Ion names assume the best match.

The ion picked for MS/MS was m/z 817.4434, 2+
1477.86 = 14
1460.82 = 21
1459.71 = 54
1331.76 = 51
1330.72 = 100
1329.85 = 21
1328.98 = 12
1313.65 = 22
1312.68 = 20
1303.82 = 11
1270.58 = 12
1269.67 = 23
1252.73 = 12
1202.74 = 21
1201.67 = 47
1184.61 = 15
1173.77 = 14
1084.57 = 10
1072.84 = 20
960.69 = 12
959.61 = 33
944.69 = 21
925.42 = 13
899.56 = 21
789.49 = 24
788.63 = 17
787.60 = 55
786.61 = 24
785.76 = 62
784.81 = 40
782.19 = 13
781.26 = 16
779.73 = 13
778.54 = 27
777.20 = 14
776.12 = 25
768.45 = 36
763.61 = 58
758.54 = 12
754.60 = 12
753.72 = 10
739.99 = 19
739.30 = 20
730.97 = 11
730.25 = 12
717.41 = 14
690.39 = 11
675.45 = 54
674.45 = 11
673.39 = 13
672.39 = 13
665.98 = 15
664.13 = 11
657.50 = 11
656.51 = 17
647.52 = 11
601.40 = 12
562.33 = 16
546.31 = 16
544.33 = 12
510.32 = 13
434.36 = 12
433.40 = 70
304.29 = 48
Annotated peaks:
304.29 → y2
562.33 → y4
690.39 → y5
959.61 → y7
1201.67 → y9
546.31 → b2
675.45 → b3
944.69 → b5
1072.84 → b6
1330.72 → b8
1459.71 → b9
544.33 → y4-18
672.39 → y5-18
673.39 → y5-17
1312.68 → b8-18
647.52 → a3
433.40 → b1 or y3
601.40 → y9^2+ or b7^2+
1184.61 → y9-17 or b7-17
960.69 → y7 isotope
1202.74 → y9 isotope
1331.76 → b8 isotope
1460.82 → b9 isotope
Ranked matches:
  (+304.21)-QLELRQEEER (high, 99%)
Elemental formula: C61[13C]7H116N21[15N]O24 | Precursor error: -1.0 ppm | Cleavages seen: 7 of 9 | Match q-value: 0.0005 | Order taken from the database: L4-R5

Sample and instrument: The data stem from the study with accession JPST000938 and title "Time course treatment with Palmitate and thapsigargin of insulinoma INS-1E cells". The sample originates from Rattus rattus. Sample conditions: material: INS-1E insulinoma cells; strain: INS-1E. Cleaved with trypsin. Precursors were fragmented using CID; instrument: LTQ Orbitrap Velos. Low-resolution MS/MS; allow 0.5 m/z on fragment masses.